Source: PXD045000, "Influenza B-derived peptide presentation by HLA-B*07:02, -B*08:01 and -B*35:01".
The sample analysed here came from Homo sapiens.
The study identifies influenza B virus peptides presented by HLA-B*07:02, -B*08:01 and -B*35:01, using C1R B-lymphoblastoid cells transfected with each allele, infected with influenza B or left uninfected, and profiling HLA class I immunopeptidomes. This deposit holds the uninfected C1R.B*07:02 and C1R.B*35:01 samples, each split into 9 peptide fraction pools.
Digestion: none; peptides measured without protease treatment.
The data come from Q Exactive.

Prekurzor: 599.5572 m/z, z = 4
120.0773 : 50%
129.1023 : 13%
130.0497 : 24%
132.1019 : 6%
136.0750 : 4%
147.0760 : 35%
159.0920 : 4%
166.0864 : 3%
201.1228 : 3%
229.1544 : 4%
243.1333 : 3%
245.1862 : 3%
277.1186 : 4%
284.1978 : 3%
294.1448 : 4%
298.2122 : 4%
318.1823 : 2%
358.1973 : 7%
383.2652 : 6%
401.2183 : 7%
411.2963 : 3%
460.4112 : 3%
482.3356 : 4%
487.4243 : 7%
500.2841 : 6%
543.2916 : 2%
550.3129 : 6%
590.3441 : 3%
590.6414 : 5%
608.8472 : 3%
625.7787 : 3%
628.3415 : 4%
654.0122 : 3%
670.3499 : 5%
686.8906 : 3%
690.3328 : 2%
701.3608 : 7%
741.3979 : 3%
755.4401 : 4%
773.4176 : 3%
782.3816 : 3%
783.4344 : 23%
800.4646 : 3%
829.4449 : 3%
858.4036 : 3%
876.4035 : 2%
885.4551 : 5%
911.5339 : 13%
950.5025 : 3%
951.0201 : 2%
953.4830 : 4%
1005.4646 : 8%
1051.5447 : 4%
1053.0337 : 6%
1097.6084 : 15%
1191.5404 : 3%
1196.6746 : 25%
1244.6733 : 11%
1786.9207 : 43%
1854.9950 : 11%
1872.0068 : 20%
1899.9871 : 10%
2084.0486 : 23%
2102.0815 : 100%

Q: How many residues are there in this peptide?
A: 20 residues.

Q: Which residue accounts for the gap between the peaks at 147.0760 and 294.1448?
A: That is a gap of 147.0688, so it matches phenylalanine (F) (residue mass 147.0684).

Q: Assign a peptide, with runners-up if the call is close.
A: SPRDITLKWFKNGNELSDFQ - 99%

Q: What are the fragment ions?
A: y1 (147.0760) | y2 (294.1448) | b6 (670.3499) | b7 (783.4344) | b8 (911.5339) | b9 (1097.6084) | b10 (1244.6733) | b11++ (686.8906) | b14++ (829.4449) | b15 (1786.9207) | b16 (1899.9871) | b16++ (950.5025) | b18 (2102.0815) | b18++ (1051.5447) | b18+++ (701.3608) | y1-NH3 (130.0497) | y2-NH3 (277.1186) | b15-NH3++ (885.4551) | b18-H2O (2084.0486) | a7 (755.4401) | a16 (1872.0068) | LS internal (201.1228) | EL internal (243.1333) | KWFK internal (590.3441) | imm W (159.0920)

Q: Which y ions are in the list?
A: y1 and y2.